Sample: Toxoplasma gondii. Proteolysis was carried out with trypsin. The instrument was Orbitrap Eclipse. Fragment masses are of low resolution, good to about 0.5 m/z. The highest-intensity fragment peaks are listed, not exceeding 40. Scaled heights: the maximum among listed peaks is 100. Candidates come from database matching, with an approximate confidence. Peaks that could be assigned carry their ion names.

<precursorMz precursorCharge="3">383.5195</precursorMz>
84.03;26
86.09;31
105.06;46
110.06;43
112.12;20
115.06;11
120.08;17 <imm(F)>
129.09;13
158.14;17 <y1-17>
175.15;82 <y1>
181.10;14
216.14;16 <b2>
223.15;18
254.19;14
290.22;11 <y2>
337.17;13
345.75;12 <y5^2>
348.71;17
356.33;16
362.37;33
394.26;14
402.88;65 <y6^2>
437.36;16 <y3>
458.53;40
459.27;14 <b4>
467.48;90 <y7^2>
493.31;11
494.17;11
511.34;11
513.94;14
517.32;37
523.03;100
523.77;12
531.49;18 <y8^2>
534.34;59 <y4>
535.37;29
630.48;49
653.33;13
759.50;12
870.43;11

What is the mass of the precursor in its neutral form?
1147.537 Da, from (m/z − 1.00728) × 3.

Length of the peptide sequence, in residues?
The peptide is 9 residues long.

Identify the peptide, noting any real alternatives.
1. SQENRPFDR	99%